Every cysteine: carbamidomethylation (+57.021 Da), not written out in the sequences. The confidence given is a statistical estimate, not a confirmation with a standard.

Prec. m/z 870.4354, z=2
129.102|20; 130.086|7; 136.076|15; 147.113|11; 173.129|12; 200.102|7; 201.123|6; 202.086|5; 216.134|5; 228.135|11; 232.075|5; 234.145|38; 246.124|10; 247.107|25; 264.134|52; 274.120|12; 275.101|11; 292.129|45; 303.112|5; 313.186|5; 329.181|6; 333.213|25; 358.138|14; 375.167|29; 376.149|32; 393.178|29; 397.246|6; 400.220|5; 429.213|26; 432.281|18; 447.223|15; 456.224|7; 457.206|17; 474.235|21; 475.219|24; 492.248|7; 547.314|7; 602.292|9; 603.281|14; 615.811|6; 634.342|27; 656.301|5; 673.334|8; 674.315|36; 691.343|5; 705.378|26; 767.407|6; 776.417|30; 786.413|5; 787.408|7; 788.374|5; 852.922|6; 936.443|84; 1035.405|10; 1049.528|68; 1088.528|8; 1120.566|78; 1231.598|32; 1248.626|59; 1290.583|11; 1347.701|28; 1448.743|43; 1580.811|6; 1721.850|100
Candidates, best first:
1. QYTVQALCAASDVVSK (0.99)
PTMs: only the fixed ones
Molecular formula: C74H122N20O26S
Share of listed intensity explained: 80%
Bond coverage: 14 of 15
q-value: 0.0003
Protein: Aspartate--tRNA ligase, cytoplasmic (NEMVEDRAFT_v1g205625, A7S265)
Species: Nematostella vectensis
Residues whose order the peaks leave open: Q1-Y2
Fragment annotation: {"y1-H2O": 129.10, "y1-NH3": 130.09, "imm Y": 136.08, "y1": 147.11, "int TV-CO": 173.13, "int QA": 200.10, "int TV": 201.12, "y2-H2O": 216.13, "int VQ": 228.14, "int CA": 232.08, "y2": 234.15, "a2": 264.13, "b2-H2O": 274.12, "b2-NH3": 275.10, "b2": 292.13, "int CAA": 303.11, "int QAL": 313.19, "int TVQ": 329.18, "y3": 333.21, "b3-H2O": 375.17, "b3-NH3": 376.15, "b3": 393.18, "int TVQA": 400.22, "y4": 432.28, "b4-H2O": 474.24, "b4-NH3": 475.22, "b4": 492.25, "y5": 547.31, "b5-H2O": 602.29, "b5-NH3": 603.28, "y12-H2O²⁺": 615.81, "y6": 634.34, "b6-H2O": 673.33, "b6-NH3": 674.32, "b6": 691.34, "y7": 705.38, "y8": 776.42, "b7-H2O": 786.41, "y9": 936.44, "y10": 1049.53, "b10-H2O": 1088.53, "y11": 1120.57, "y12-NH3": 1231.60, "y12": 1248.63, "b12-H2O": 1290.58, "y13": 1347.70, "y14": 1448.74}

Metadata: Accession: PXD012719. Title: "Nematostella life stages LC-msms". The sample originates from Nematostella vectensis. Enzymatic digestion was performed using trypsin. Measurements were performed with Q Exactive as the instrument. The peak lists were processed by MaxQuant, which moves fragments of known charge to their 1+ m/z.